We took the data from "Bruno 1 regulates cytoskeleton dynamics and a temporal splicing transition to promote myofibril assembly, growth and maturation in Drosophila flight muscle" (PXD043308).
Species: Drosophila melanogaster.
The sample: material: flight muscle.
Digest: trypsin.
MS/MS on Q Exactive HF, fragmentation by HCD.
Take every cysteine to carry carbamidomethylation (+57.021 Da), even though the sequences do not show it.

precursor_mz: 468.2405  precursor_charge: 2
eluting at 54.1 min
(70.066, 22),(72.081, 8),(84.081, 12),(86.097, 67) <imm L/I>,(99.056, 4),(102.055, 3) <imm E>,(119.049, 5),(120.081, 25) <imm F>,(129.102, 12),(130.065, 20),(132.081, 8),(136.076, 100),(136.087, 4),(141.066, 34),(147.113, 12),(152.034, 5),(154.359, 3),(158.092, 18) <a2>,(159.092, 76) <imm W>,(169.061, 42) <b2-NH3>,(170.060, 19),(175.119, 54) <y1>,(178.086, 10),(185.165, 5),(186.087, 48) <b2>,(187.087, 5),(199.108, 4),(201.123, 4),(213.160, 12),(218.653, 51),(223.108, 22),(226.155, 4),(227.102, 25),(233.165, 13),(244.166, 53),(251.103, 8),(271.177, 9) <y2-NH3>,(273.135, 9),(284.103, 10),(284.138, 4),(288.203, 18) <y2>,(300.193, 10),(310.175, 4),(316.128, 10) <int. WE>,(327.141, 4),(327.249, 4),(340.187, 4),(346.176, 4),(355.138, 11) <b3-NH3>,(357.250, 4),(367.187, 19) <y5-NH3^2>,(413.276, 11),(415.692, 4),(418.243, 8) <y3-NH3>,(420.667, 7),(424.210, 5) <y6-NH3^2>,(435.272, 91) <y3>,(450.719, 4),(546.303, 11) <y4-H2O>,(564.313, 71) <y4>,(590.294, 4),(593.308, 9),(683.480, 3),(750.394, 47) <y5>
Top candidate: ANWEFLR 99%
Mods: none; Molecular formula: C44H62N12O11; Mass error: +0.4 ppm; Share of listed intensity explained: 52%; Bonds covered: 5 of 6; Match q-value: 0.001; Source protein: Ryanodine receptor (RyR, Q24498); Protein positions: 1292-1298; Precursor neutral mass: 934.466 Da